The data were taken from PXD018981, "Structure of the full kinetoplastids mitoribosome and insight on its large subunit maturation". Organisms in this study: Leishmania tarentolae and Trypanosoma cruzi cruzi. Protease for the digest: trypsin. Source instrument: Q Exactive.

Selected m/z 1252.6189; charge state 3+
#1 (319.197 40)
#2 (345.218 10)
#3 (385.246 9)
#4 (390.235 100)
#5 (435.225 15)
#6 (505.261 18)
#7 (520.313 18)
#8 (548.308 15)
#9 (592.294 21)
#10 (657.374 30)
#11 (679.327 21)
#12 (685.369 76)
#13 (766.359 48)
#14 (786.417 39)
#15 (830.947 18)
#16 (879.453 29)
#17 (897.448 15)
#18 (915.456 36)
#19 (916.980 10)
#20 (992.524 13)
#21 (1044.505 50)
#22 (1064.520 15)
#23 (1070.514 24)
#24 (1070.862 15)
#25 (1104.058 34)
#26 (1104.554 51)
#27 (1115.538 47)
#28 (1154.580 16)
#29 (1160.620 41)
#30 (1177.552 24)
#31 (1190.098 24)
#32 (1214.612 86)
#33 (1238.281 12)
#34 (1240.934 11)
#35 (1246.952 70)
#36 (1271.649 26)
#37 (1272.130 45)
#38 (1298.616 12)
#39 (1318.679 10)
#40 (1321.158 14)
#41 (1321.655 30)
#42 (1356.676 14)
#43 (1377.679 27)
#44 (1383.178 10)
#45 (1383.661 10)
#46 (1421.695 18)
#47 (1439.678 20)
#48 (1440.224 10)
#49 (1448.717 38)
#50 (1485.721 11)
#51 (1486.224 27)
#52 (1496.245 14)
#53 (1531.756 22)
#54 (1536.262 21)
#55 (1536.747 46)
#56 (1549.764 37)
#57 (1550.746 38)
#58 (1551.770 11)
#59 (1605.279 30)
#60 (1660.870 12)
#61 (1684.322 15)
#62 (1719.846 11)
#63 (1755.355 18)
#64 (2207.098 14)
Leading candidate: LLTGYHTEEAVYATPNYGDRVSGTPALLSSSDAATK
Assignment confidence: 99%
Calculated monoisotopic mass: 3754.8326 Da
Precursor mass error: +0.6 ppm
Share of listed intensity explained: 76%
Cleavages seen: 23 of 35
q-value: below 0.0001
Taxon: Leishmania tarentolae
Precursor neutral mass: 3754.835 Da
Order not fixed by the main ion series: L1-G4, P15-Y17, G18-D19, R20-S22, G23-T24, P25-A26, A34-K36
Peaks accounted for:
319.197	y3
385.246	b4
390.235	y4
435.225	internal LTGY
505.261	y5
520.313	a5
548.308	b5
592.294	y6
657.374	a6
679.327	y7
685.369	b6
766.359	y8
786.417	b7
830.947	y17++
879.453	y9
897.448	b8-H2O
915.456	b8
916.980	y19++
992.524	y10
1044.505	b9
1104.058	y22++
1104.554	y22++ iso1
1115.538	b10
1154.580	y23++
1160.620	y12
1190.098	y24++
1214.612	b11
1246.952	prec-NH3+++
1271.649	y25++
1298.616	b24++
1318.679	y14
1321.158	y26++
1321.655	y26++ iso1
1356.676	y27++
1377.679	b12
1448.717	b13
1485.721	y29++
1486.224	y29++ iso1
1531.756	b14-H2O
1536.262	y30++
1549.764	b14
1660.870	y17
2207.098	y22